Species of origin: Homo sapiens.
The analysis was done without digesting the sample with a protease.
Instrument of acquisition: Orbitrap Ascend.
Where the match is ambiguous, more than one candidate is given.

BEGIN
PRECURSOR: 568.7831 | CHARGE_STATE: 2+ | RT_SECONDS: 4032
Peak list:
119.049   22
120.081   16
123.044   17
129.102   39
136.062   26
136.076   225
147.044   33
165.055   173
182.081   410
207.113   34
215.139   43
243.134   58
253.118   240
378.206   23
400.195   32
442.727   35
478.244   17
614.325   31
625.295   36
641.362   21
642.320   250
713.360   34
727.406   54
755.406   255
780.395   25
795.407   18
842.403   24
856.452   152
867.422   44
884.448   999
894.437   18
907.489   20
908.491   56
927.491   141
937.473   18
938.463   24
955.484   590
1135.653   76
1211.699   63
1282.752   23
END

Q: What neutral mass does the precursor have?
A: Applying (m/z − 1.00728) × 2 yields 1135.552 Da.

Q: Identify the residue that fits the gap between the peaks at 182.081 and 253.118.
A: gap=71.037; residue=alanine (A); residue mass=71.037

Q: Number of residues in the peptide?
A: Peptide length = 9 residues.

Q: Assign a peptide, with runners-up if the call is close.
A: NERLELEAY, probability 99%

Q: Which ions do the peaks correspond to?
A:
182.081  y1+
253.118  y2+
400.195  b3+
642.320  b5+
755.406  b6+
378.206  b6++
884.448  b7+
442.727  b7++
955.484  b8+
478.244  b8++
625.295  b5-NH3+
867.422  b7-NH3+
937.473  b8-H2O+
938.463  b8-NH3+
614.325  a5+
727.406  a6+
856.452  a7+
927.491  a8+
215.139  internal LE-CO
243.134  internal LE
136.076  immonium Y

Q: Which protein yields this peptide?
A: Telomeric repeat-binding factor 2-interacting protein 1 (TERF2IP, Q9NYB0), residues 91 to 99.

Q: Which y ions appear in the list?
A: y1 and y2.